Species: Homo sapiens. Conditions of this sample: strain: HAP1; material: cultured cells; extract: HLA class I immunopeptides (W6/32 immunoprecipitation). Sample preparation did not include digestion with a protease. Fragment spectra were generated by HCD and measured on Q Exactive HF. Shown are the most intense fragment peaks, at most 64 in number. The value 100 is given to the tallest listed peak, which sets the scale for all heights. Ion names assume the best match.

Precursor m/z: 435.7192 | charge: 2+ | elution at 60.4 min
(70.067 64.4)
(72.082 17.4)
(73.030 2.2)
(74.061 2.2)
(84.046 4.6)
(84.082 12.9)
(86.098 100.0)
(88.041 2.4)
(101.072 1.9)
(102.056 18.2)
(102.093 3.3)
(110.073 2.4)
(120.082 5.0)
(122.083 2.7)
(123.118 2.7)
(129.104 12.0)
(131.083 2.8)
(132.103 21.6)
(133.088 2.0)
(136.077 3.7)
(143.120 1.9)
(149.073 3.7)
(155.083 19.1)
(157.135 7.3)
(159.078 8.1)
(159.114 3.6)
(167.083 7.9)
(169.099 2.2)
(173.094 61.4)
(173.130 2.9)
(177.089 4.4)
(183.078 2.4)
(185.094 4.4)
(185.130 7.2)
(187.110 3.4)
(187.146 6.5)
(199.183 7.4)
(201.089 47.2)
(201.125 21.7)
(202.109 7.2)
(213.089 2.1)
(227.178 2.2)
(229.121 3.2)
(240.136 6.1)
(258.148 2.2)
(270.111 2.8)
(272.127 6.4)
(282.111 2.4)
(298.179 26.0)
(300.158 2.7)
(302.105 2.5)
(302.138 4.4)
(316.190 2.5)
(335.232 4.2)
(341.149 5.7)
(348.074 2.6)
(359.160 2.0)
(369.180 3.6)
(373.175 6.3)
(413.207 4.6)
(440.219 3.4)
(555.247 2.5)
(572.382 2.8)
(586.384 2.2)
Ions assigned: 187.110: y2; 413.207: y4; 201.089: b2; 272.127: b3; 359.160: b4; 169.099: y2-H2O; 183.078: b2-H2O; 341.149: b4-H2O; 440.219: b5-H2O; 102.056: a1; 173.094: a2; 240.136: internal-ASV-H2O; 258.148: internal-ASV; 70.067: Imm-P; 72.082: Imm-V; 84.046: Imm-E-H2O
Possible sequences: {"EAASVPEPA": 0.98}
Modified residues: none | Calculated monoisotopic mass: 869.4131 Da | Measured neutral mass: 869.424 Da | Order taken from the database: E1-A2, P6-E7, P8-A9